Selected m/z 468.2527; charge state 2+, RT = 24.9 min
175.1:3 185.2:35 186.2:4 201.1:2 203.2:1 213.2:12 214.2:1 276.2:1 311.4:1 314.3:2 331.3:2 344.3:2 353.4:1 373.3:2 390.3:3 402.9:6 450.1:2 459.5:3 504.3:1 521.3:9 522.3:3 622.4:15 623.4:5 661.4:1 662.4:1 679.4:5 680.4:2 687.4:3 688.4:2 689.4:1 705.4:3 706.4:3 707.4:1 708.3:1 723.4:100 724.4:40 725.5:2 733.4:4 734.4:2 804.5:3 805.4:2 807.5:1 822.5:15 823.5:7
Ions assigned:
175.1  y1
390.3  y3
521.3  y4
622.4  y5
723.4  y6
822.5  y7
213.2  b2
705.4  y6-H2O
706.4  y6-NH3
804.5  y7-H2O
185.2  a2
733.4  a7
459.5  parent-H2O^2
522.3  y4 13C
623.4  y5 13C
707.4  y6-NH3 13C
724.4  y6 13C
823.5  y7 13C
Candidate: IVTTMNTR (99%)
Precursor mass error: +0.3 ppm; Explained intensity: 84%; Bonds covered: 6 of 7; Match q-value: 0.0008; Measured neutral mass: 934.491 Da; Stretches of unproven order: N6-T7

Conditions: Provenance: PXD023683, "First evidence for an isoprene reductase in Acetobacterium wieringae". Recorded for this sample: organism: enrichment culture (Acetobacterium wieringae and Comamonas sp.); material: cells; medium: H2/bicarbonate minimal medium; treatment: isoprene; time: 10 days. The protein sample was treated with trypsin for digestion. Spectra from Orbitrap Fusion Lumos, fragmentation method HCD. Low-resolution MS/MS; allow 0.5 m/z on fragment masses.